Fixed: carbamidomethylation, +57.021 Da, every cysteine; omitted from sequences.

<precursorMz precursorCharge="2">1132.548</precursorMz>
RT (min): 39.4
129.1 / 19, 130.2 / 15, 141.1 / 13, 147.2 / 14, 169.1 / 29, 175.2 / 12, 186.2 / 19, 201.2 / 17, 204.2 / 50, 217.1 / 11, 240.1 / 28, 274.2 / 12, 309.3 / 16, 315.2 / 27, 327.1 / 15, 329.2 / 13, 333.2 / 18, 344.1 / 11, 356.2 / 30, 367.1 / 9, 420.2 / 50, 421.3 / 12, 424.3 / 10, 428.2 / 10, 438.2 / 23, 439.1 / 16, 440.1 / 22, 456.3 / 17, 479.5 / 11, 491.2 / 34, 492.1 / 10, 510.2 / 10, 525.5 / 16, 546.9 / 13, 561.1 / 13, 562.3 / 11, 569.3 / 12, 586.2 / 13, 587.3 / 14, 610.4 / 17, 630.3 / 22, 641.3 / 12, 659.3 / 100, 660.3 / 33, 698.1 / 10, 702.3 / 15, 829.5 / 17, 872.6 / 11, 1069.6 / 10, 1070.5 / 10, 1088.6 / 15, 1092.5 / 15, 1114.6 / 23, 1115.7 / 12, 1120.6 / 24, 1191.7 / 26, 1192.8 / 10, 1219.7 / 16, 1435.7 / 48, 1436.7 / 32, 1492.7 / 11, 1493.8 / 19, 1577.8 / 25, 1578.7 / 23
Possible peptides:
1) AQRPTATYCAVTDGIPAASEGK (99%)
Explained intensity: 54% | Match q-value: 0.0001 | Species: Homo sapiens | Neutral mass: 2263.081 Da | Residues whose order the peaks leave open: A1-R3, P4-A10, T12-D13
Ions assigned: y7 (659.3), y2 (204.2), y4 (420.2), b13 (1435.7), y5 (491.2), y7 isotope (660.3), b13 isotope (1436.7), b3 (356.2), y3-H2O (315.2), a11 (1191.7), a15 (1577.8), b10 (1120.6), y2-H2O (186.2), y1-H2O (129.1), y3 (333.2), b11 2+ (610.4), y9 (829.5), b11 (1219.7), a10 (1092.5), y1 (147.2), y7-H2O (641.3), y4 isotope (421.3), y6 (562.3), b14 (1492.7), b8-NH3 (872.6), y5 isotope (492.1)

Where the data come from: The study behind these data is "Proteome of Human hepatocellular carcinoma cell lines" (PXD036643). This sample is of Homo sapiens origin. Sample details: run type: fraction series; strain: HCCLM3; material: cultured cells; health: hepatocellular carcinoma; medium: DMEM with 10% fetal bovine serum; extract: whole-cell lysate tryptic peptides, high-pH reversed-phase fractionated; fraction: 3. Proteins were digested with trypsin. MS2 spectra: HCD, acquired on Q Exactive HF. Fragment masses are of low resolution, good to about 0.5 m/z.